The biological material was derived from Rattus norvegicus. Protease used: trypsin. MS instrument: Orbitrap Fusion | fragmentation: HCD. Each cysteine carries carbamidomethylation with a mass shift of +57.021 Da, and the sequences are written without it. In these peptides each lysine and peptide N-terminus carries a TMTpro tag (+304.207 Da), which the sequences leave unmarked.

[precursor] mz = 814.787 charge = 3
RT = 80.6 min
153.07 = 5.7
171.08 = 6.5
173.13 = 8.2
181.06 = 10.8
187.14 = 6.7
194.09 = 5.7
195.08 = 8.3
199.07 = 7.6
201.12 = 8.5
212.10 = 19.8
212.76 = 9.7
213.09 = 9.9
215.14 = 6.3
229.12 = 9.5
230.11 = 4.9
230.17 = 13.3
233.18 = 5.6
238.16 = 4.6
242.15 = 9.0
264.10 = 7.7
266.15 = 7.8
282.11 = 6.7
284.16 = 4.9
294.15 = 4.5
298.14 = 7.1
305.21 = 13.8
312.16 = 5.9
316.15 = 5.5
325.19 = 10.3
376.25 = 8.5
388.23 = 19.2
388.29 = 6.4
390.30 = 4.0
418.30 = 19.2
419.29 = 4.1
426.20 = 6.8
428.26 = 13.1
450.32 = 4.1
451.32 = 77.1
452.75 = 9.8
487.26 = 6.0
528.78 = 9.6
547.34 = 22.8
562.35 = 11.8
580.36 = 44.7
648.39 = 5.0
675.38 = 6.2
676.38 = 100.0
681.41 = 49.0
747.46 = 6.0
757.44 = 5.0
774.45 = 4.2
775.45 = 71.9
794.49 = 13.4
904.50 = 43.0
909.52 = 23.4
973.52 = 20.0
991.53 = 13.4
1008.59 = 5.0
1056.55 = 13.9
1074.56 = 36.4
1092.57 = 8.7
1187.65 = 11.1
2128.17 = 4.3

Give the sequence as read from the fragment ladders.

Precursor neutral mass is 2441.339 Da (m/z 814.787, charge state 3+).

Reading from the C-terminal end, the y series starts at water plus a proton (19.018):
y1 451.32: +432.30 = K(+304.21)
y2 580.36: +129.04 = E
y3 681.41: +101.05 = T
y4 794.49: +113.08 = L/I
y5 909.52: +115.03 = D
y6 1008.59: +99.07 = V
Last y ion to whole peptide (MH+): 1433.76 = an unassigned stretch

The b-ion series, read from the N-terminus, with a start of 1.007 (one proton):
b1 418.30: +417.29 = L/I with the terminal +304.21
b2 547.34: +129.04 = E
b3 676.38: +129.04 = E
b4 775.45: +99.07 = V
b5 904.50: +129.05 = E
b6 991.53: +87.03 = S
b7 1092.57: +101.04 = T

Joining the ladders at b 1092.57 and y 1008.59: 342.19 = tentatively R + W, order unknown

Putting the steps together: LEEVEST[342.19]VDLTEK. This is not a full sequence. L stands for leucine or isoleucine, which have the same mass.

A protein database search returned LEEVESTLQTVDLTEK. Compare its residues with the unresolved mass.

LQT weighs 342.190, for the gap of 342.19.
Calculated mass 2441.340 Da; observed 2441.339 Da.

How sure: very high, 99%
Matched peaks: 173.13 -> int. TV-CO, 187.14 -> int. TL-CO, 201.12 -> int. TV, 212.10 -> int. QT-H2O, 215.14 -> int. TL, 229.12 -> int. EV, 230.11 -> int. QT, 242.15 -> int. LQ, 298.14 -> int. VES-H2O, 305.21 -> cleaved tag, 316.15 -> int. VES, 390.30 -> a1, 418.30 -> b1, 451.32 -> y1, 547.34 -> b2, 562.35 -> y2-H2O, 580.36 -> y2, 648.39 -> a3, 676.38 -> b3, 681.41 -> y3, 747.46 -> a4, 757.44 -> b4-H2O, 775.45 -> b4, 794.49 -> y4, 904.50 -> b5, 909.52 -> y5, 973.52 -> b6-H2O, 991.53 -> b6, 1008.59 -> y6, 1074.56 -> b7-H2O, 1092.57 -> b7, 1187.65 -> b8-H2O